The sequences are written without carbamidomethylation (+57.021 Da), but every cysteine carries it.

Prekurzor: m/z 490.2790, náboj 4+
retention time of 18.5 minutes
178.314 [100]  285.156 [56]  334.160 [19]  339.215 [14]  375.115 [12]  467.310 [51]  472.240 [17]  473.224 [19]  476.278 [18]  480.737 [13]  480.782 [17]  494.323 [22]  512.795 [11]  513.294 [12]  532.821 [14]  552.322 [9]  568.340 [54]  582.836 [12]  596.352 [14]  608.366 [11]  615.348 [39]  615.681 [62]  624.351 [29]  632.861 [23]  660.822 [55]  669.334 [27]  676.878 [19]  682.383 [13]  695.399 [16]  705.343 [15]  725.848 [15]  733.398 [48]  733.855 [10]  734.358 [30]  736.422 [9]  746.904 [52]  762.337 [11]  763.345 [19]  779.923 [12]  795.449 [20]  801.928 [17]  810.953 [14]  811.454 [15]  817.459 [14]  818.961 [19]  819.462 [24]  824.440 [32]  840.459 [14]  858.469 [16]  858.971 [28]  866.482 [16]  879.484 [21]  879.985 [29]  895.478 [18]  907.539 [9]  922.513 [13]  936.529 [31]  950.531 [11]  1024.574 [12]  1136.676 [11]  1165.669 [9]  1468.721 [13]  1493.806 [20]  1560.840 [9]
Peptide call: AIHKEAQRIAESNHIKL
Est. probability: 99%
Mods: none | Molecular formula: C85H144N28O25 | Precursor error: +0.6 ppm | Explained intensity: 58% | Backbone bonds with an ion: 14 of 16 | Source protein: Alpha-actinin-4 (ACTN4, O43707) | Protein positions: 589-605 | Species: Homo sapiens | Residues whose order the peaks leave open: A1-I2, A6-Q7
Peak labels:
178.314 [100](n/a)  285.156 [56](n/a)  334.160 [19](n/a)  339.215 [14](c3)  375.115 [12](n/a)  467.310 [51](c4)  472.240 [17](n/a)  473.224 [19](n/a)  476.278 [18](c8²⁺)  480.737 [13](n/a)  480.782 [17](n/a)  494.323 [22](z4)  512.795 [11](y9²⁺)  513.294 [12](y9²⁺ iso1)  532.821 [14](c9²⁺)  552.322 [9](n/a)  568.340 [54](c10²⁺)  582.836 [12](z10²⁺)  596.352 [14](c5)  608.366 [11](z5)  615.348 [39](c16³⁺)  615.681 [62](c16³⁺ iso1)  624.351 [29](b11²⁺)  632.861 [23](c11²⁺)  660.822 [55](n/a)  669.334 [27](n/a)  676.878 [19](n/a)  682.383 [13](z12²⁺)  695.399 [16](z6)  705.343 [15](n/a)  725.848 [15](n/a)  733.398 [48](c13²⁺)  733.855 [10](n/a)  734.358 [30](n/a)  736.422 [9](n/a)  746.904 [52](z13²⁺)  762.337 [11](n/a)  763.345 [19](n/a)  779.923 [12](n/a)  795.449 [20](c7)  801.928 [17](c14²⁺)  810.953 [14](z14²⁺)  811.454 [15](z14²⁺ iso1)  817.459 [14](n/a)  818.961 [19](y14²⁺)  819.462 [24](y14²⁺ iso1)  824.440 [32](z7)  840.459 [14](y7)  858.469 [16](c15²⁺)  858.971 [28](c15²⁺ iso1)  866.482 [16](n/a)  879.484 [21](z15²⁺)  879.985 [29](z15²⁺ iso1)  895.478 [18](z8)  907.539 [9](n/a)  922.513 [13](c16²⁺)  936.529 [31](n/a)  950.531 [11](n/a)  1024.574 [12](y9)  1136.676 [11](n/a)  1165.669 [9](z10+H)  1468.721 [13](n/a)  1493.806 [20](z13+H)  1560.840 [9](n/a)

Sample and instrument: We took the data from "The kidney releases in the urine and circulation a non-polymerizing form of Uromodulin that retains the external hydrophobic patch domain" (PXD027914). Taxon: Homo sapiens. The sample: method: Orbitrap Fusion Lumos, chymotrypsin digest, EThcD. enzyme=chymotrypsin. The technique used to fragment the peptides was EThcD.